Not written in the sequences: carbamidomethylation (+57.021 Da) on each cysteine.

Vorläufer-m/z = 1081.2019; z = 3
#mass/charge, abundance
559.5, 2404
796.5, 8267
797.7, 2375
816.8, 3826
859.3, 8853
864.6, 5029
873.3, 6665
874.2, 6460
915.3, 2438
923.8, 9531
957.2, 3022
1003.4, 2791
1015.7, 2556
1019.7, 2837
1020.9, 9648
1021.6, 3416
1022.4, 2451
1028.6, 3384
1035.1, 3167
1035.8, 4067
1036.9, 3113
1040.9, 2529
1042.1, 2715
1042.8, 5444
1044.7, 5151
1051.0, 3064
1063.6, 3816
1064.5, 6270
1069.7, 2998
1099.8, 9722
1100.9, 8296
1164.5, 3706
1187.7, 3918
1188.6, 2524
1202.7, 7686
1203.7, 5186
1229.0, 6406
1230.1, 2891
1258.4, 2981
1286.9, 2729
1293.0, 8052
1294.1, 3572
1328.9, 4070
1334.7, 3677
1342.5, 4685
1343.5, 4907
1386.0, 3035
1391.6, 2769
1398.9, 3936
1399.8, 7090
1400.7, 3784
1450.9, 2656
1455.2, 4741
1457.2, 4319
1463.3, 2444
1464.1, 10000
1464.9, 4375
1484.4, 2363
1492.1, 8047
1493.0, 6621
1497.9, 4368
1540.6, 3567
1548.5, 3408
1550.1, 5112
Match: NMERLNQSNDRLCIPQIDEEQVLEGLK, probability 99%
Precursor error: -0.9 ppm | Bond coverage: 13 of 26 | Protein match: Branched-chain-amino-acid aminotransferase 2 (ilvK, P39576) | Protein positions: 92-118 | Order not shown by the fragments: N1-D10, R11-C13, P15-I17
Annotated peaks: 559.5 = y5 | 816.8 = b13++ | 873.3 = b14++ | 915.3 = y8 | 1020.9 = y17++ | 1042.1 = b17++ | 1044.7 = y9 | 1099.8 = b18++ | 1164.5 = b19++ | 1202.7 = b10 | 1203.7 = b10 isotope | 1229.0 = b20++ | 1293.0 = b21++ | 1342.5 = b22++ | 1398.9 = b23++ | 1463.3 = b24++ | 1492.1 = b25++ | 1497.9 = y13 | 1548.5 = b26++

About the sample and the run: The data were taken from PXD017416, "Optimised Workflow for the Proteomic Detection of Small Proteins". The sample under study is from Bacillus subtilis subsp. subtilis str. 168. Conditions of this sample: strain: 168 trp+; material: cells (intracellular proteins); extract: Lys-C digest; method: LTQ Orbitrap Elite, CID. Fragmentation by CID. The fragment scans are low resolution (about ±0.5 m/z).